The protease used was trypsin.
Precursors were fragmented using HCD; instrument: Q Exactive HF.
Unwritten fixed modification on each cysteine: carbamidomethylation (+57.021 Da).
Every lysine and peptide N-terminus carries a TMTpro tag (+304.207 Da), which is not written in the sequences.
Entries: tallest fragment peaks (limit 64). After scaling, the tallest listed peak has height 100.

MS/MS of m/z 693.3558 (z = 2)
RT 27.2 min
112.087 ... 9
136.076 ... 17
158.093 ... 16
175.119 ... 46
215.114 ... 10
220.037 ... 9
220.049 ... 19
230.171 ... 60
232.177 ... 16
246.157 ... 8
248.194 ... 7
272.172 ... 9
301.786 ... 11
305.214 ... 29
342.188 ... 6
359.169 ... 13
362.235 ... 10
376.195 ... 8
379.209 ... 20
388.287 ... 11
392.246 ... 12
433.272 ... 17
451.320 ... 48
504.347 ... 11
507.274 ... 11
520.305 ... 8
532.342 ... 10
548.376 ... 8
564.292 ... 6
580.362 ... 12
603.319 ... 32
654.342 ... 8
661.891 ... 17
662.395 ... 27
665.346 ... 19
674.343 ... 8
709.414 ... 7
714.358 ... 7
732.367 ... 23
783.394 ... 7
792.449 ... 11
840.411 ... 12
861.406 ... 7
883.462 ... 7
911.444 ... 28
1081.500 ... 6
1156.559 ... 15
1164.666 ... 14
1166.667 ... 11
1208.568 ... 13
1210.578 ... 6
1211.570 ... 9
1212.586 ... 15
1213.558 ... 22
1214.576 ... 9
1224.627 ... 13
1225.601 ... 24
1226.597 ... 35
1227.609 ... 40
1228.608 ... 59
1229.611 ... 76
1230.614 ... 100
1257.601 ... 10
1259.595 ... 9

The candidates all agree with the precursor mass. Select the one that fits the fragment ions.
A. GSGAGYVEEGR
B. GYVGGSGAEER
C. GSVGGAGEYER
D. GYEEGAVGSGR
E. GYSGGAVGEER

Option D.

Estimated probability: 0.99
Peak labels:
112.087 imm R-NH3
136.076 imm Y
158.093 y1-NH3
175.119 y1
215.114 y2-NH3
305.214 cleaved tag
359.169 y4-NH3
362.235 b1
376.195 y4
603.319 y7
654.342 b3
714.358 y8-H2O
732.367 y8
783.394 b4
840.411 b5
861.406 y9
911.444 b6
1211.570 b10